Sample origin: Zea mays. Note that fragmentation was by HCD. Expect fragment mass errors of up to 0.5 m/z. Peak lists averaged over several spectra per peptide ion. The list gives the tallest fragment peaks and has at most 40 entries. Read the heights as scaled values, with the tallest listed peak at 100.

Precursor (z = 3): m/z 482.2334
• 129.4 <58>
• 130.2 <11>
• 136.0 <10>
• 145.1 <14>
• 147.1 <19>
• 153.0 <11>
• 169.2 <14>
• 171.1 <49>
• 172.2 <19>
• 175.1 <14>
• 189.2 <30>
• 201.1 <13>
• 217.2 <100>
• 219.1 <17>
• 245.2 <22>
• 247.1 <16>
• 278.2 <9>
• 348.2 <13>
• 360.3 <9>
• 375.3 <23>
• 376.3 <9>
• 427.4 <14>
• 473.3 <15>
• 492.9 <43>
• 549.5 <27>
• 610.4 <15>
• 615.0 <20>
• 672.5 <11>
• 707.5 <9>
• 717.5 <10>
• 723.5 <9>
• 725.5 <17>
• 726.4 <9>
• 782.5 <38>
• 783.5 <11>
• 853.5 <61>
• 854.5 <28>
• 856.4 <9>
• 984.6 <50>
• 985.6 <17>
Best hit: TDMIMAGGRHPMK
Assignment confidence: very strong, 99%
Molecular formula: C59H101N19O17S3
Calculated monoisotopic mass: 1443.6785 Da
Bonds covered: 10 of 12
Order not shown by the fragments: G8-H10
Fragment ions:
• 129.4 <58> [?]
• 130.2 <11> [?]
• 136.0 <10> [?]
• 145.1 <14> [?]
• 147.1 <19> [y1]
• 153.0 <11> [?]
• 169.2 <14> [?]
• 171.1 <49> [?]
• 172.2 <19> [?]
• 175.1 <14> [?]
• 189.2 <30> [a2]
• 201.1 <13> [?]
• 217.2 <100> [b2]
• 219.1 <17> [?]
• 245.2 <22> [?]
• 247.1 <16> [?]
• 278.2 <9> [y2]
• 348.2 <13> [b3]
• 360.3 <9> [?]
• 375.3 <23> [y3]
• 376.3 <9> [?]
• 427.4 <14> [y8²⁺]
• 473.3 <15> [?]
• 492.9 <43> [y9²⁺]
• 549.5 <27> [y10²⁺]
• 610.4 <15> [?]
• 615.0 <20> [y11²⁺]
• 672.5 <11> [y12²⁺]
• 707.5 <9> [?]
• 717.5 <10> [?]
• 723.5 <9> [?]
• 725.5 <17> [y6]
• 726.4 <9> [y6 M+1]
• 782.5 <38> [y7]
• 783.5 <11> [y7 M+1]
• 853.5 <61> [y8]
• 854.5 <28> [y8 M+1]
• 856.4 <9> [?]
• 984.6 <50> [y9]
• 985.6 <17> [y9 M+1]